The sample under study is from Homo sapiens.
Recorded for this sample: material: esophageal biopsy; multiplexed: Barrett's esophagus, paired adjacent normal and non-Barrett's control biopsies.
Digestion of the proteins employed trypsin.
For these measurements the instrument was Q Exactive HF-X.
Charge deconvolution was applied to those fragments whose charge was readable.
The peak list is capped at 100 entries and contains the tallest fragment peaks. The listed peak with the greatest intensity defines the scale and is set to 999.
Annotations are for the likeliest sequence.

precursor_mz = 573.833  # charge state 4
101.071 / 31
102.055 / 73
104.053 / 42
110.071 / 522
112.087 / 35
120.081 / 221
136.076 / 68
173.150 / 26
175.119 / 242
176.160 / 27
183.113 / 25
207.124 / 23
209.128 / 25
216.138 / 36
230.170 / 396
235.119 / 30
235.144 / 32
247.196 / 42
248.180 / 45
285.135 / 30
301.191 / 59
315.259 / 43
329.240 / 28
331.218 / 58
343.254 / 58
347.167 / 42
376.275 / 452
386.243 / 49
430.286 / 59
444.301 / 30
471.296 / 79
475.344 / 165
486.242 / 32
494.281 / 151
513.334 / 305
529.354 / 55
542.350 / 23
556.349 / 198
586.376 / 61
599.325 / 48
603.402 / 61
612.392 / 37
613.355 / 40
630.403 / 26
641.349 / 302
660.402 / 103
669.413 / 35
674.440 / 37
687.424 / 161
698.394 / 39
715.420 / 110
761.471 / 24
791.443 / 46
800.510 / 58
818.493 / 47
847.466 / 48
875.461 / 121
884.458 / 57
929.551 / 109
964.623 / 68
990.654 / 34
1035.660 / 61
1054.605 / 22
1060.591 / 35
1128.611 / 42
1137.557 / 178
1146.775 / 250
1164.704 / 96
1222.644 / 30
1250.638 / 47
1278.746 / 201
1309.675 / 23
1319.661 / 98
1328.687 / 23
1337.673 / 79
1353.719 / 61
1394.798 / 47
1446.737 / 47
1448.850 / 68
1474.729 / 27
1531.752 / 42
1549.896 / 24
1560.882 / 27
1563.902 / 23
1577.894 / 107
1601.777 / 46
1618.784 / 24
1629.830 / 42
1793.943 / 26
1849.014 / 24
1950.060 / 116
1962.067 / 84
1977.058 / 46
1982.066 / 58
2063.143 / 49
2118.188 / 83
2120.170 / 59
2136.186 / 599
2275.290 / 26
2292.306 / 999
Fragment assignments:
175.12,y1
347.17,y3
715.42,y6
1128.61,y10
1328.69,y12
1849.01,y14
1950.06,y15
343.25,b1
444.30,b2
964.62,b4
1035.66,b5
1164.70,b6
1278.75,b7
1448.85,b9
1577.89,b10
2118.19,b15
486.24,y4-NH3
599.33,y5-NH3
698.39,y6-NH3
884.46,y8-NH3
315.26,a1
1549.90,a10
2292.31,prec
102.06,Imm-E
112.09,Imm-R-NH3
136.08,Imm-Y
230.17,intact tag
Rank 1: [TMT6plex]-ITYK[TMT6plex]AENLGEVLRGDR 99%
Chemical formula: C95[13C]8H172N26[15N]2O30 | Backbone bonds with an ion: 10 of 15 | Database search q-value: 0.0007 | From protein: Transmembrane 9 superfamily member 4 (TM9SF4, Q92544) | Location: 69-84 | Neutral mass: 2291.303 Da | Order not fixed by the main ion series: Y3-K4, L8-G9, V11-R13, G14-D15